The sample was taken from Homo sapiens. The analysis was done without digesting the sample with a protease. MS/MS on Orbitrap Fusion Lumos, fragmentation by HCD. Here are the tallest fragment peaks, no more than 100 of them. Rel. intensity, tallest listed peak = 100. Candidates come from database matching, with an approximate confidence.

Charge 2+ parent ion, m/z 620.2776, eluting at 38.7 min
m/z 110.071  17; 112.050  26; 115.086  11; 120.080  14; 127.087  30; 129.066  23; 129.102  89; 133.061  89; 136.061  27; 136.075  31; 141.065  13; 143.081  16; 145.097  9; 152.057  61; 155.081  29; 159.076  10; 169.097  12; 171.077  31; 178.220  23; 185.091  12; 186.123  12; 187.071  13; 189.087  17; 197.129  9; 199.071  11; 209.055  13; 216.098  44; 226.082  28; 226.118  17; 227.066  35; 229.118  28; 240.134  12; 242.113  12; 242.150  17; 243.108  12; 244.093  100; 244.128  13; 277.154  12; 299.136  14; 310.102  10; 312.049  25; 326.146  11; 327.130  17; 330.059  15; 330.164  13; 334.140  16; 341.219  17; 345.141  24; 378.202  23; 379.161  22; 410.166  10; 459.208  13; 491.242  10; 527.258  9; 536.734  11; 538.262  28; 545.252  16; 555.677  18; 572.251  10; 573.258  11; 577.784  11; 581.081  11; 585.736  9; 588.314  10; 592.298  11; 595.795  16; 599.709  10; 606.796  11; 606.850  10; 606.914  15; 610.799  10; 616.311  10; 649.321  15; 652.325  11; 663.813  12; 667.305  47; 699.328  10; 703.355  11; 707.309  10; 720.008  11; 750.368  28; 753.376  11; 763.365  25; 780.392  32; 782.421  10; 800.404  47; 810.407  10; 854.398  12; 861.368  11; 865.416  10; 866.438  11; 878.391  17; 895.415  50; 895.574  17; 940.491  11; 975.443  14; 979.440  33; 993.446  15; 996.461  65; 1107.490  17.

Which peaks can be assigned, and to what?
133.061 y1, 410.166 y3, 538.262 y4, 667.305 y5, 780.392 y6, 895.415 y7, 996.461 y8, 244.093 b2, 345.141 b3, 993.446 b8, 1107.490 b9, 763.365 y6-NH3, 878.391 y7-NH3, 979.440 y8-NH3, 226.082 b2-H2O, 227.066 b2-NH3, 327.130 b3-H2O, 975.443 b8-H2O, 216.098 a2, 330.164 int(TDL), 459.208 int(TDLE), 136.075 Y immonium

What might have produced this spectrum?
DQTDLEKYNN (confidence 0.99)